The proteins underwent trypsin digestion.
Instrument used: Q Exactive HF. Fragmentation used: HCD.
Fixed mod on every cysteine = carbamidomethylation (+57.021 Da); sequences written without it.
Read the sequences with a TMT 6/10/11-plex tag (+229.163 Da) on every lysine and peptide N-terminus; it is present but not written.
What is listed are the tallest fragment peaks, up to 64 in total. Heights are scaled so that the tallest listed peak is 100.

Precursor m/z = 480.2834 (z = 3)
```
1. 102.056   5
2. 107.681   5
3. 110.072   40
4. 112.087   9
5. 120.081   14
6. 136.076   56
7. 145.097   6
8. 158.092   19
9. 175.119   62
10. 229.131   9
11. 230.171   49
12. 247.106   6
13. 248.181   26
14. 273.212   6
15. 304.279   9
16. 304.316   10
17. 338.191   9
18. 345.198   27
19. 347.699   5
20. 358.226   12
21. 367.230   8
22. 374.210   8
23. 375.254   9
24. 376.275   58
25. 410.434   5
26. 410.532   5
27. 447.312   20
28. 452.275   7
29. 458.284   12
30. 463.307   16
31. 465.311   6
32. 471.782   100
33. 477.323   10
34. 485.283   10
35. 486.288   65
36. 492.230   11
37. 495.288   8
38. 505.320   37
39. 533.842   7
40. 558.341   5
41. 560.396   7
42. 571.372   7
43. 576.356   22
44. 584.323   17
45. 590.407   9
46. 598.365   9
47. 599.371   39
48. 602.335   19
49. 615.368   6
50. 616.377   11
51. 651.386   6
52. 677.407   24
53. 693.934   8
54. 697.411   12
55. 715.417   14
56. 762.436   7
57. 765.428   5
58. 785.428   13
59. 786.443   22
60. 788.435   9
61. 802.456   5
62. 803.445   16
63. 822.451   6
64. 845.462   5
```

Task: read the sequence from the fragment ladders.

At charge 3+, a precursor m/z of 480.2834 gives a neutral mass of 1437.828 Da.

y-ion ladder, read starting at the C-terminus, from H2O plus a proton (19.018):
y1 376.275: +357.257 = K(+229.16)
y2 505.320: +129.045 = E
y3 576.356: +71.036 = A
y4 677.407: +101.051 = T
Spacing between the final y ion and MH+: 761.43 = an unresolved gap

b series, N-terminal residue first, counted from a proton (1.007):
b1 358.226: +357.219 = Q with the terminal +229.16
b2 486.288: +128.062 = Q
b3 599.371: +113.083 = L/I
b4 762.436: +163.065 = Y

The matching sequence is QQIYTAEK, which has a calculated mass of 1437.823 Da. The ladders do not distinguish L from I.

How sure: near certain, 99%
Fragment matches:
ion	m/z
immonium E	102.056
immonium Y	136.076
intact tag	230.171
b1	358.226
y1	376.275
b2	486.288
y2	505.320
y3-H2O	558.341
a3	571.372
y3	576.356
b3	599.371
y4	677.407
b4	762.436
y5-H2O	822.451